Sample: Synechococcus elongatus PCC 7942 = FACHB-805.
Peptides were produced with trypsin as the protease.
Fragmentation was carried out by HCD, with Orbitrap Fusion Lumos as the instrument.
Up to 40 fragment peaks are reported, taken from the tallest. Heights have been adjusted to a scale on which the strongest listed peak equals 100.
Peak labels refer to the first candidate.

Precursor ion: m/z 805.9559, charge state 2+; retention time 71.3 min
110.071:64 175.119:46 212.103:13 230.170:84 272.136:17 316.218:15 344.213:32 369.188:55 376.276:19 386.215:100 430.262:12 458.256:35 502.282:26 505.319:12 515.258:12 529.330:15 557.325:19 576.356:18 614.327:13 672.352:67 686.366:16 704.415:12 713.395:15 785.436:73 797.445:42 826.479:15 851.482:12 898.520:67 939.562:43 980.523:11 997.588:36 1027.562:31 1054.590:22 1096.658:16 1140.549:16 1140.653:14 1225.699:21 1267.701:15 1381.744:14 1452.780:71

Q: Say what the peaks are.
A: 175.12 y(1), 212.10 PN internal, 230.17 tag ion, 272.14 y(2)-NH3, 316.22 a(1), 344.21 b(1), 369.19 y(3)-NH3, 386.22 y(3), 430.26 a(2), 458.26 b(2), 515.26 y(4), 529.33 a(3), 557.33 b(3), 614.33 y(5), 672.35 b(4), 713.40 y(6), 785.44 b(5), 797.45 prec-NH3²⁺, 826.48 y(7), 898.52 b(6), 939.56 y(8), 997.59 b(7), 1054.59 y(9), 1096.66 b(8), 1225.70 b(9), 1267.70 y(11)

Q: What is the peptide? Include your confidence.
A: [+229.1629]-NNVDLLVVEPNR
Conf.: 0.99
Other possibilities: nothing close

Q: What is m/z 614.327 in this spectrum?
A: What appears at m/z 614.327 is y(5), namely the last 5 residues (VEPNR), charge 1+.

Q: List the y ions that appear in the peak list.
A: y1, y3, y4, y5, y6, y7, y8, y9 and y11.

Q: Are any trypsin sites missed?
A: No missed sites.